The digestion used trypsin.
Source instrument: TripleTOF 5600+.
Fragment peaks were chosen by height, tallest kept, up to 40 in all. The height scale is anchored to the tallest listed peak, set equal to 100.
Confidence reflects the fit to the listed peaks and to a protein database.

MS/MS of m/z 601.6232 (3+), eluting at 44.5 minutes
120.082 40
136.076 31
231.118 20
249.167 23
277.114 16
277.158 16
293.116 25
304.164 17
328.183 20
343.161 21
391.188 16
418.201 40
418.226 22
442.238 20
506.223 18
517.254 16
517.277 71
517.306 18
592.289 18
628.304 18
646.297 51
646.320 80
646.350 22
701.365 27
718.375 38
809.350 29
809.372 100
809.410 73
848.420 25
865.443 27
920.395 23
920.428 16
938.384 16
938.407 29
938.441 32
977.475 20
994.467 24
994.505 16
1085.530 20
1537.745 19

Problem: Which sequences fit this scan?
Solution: LYNLDVFEYEVNER [0.99]

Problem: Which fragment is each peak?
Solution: 304.16: y2, 418.20: y3, 517.28: y4, 646.32: y5, 809.37: y6, 938.41: y7, 277.16: b2, 718.38: b6, 865.44: b7, 994.51: b8, 628.30: y5-H2O, 920.40: y7-H2O, 848.42: b7-NH3, 977.48: b8-NH3, 293.12: internal EY, 343.16: internal NLD, 506.22: internal YNLD, 120.08: immonium F, 136.08: immonium Y

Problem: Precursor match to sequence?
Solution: The deviation from the calculated m/z of 601.6247 is -2.5 ppm.

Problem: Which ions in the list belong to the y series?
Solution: y2, y3, y4, y5, y6 and y7.

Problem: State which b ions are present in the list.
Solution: b2, b6, b7 and b8.

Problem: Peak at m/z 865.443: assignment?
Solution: The ion b7 accounts for m/z 865.443: the first 7 residues (LYNLDVF), charge 1+.